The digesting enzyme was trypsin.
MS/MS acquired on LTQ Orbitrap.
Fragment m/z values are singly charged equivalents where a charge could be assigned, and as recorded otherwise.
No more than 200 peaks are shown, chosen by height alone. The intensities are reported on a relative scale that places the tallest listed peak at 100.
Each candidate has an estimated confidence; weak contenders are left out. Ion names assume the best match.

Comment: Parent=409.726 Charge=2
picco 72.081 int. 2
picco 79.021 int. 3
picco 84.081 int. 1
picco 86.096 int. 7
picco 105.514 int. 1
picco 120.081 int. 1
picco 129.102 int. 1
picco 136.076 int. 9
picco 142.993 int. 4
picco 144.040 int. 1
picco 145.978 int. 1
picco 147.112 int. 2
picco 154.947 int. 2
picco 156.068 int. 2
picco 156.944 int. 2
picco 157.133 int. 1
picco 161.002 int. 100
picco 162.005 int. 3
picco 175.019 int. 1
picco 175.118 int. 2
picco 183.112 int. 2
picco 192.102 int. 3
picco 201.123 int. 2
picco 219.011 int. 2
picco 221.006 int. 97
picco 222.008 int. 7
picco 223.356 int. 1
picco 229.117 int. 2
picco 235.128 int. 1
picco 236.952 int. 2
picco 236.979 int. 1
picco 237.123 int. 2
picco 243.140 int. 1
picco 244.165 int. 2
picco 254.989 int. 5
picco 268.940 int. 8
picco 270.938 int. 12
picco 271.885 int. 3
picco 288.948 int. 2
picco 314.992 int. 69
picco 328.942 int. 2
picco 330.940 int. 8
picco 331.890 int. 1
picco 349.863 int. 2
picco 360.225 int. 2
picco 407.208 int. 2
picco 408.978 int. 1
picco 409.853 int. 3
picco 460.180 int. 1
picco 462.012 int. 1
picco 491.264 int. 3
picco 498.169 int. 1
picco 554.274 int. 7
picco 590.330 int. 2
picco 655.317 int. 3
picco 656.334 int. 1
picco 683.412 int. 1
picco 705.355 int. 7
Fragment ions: y1 +K = 147.112, y4 +GGV = 360.225, y5 +M = 491.264, y6 +V = 590.330, y7 +D = 705.355, b2 +LD = 229.117, y1-H2O = 129.102, a2 = 201.123, imm(V) = 72.081, imm(K-NH3) = 84.081, imm(L/I) = 86.096
Top hit: LDVMGGVK
Probability correct: 90%
Modified residues: none
Molecular formula: C35H63N9O11S
Explained intensity: 8%
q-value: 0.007
Neutral mass: 817.437 Da